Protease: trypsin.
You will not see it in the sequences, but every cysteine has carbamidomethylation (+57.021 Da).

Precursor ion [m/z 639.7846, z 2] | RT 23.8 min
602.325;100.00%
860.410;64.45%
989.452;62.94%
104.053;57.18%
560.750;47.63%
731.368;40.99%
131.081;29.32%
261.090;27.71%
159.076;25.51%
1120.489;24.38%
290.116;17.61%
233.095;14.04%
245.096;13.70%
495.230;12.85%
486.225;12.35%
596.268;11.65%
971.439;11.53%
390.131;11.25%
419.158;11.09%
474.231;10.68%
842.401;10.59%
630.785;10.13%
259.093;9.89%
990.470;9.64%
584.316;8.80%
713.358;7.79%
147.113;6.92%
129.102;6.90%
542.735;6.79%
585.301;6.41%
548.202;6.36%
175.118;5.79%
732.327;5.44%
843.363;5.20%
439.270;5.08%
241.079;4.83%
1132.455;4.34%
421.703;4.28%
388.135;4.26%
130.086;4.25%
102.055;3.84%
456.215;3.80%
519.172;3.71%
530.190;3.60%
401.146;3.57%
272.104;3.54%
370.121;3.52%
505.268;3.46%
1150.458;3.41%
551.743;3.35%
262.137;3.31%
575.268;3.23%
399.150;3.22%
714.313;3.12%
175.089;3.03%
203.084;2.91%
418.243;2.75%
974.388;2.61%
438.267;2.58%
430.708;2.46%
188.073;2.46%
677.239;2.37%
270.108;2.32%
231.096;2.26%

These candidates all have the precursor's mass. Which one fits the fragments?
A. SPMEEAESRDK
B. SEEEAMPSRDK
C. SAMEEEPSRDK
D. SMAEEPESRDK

SAMEEEPSRDK, listed as C. Count the b and y ions that match: 6 for A, 8 for B, 19 for C and 14 for D.

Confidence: secure, 99%
Fragment matches:
  102.06 Imm-E
  104.05 Imm-M
  129.10 y1-H2O
  130.09 y1-NH3
  131.08 a2
  147.11 y1
  159.08 b2
  175.09 AM-CO internal
  203.08 AM internal
  231.10 EE-CO internal
  233.10 ME-CO internal
  241.08 EE-H2O internal
  259.09 EE internal
  261.09 ME internal
  262.14 y2
  272.10 b3-H2O
  290.12 b3
  370.12 EEE-H2O internal
  388.14 EEE internal
  390.13 MEE internal
  401.15 b4-H2O
  418.24 y3
  419.16 b4
  421.70 y7-H2O²⁺
  430.71 y7²⁺
  486.23 y8-H2O²⁺
  495.23 y8²⁺
  505.27 y4
  519.17 MEEE internal
  530.19 b5-H2O
  548.20 b5
  551.74 y9-H2O²⁺
  560.75 y9²⁺
  584.32 y5-H2O
  585.30 y5-NH3
  596.27 y10²⁺
  602.33 y5
  630.79 prec-H2O²⁺
  677.24 b6
  713.36 y6-H2O
  731.37 y6
  842.40 y7-H2O
  860.41 y7
  971.44 y8-H2O
  989.45 y8
  1120.49 y9
  1132.46 b10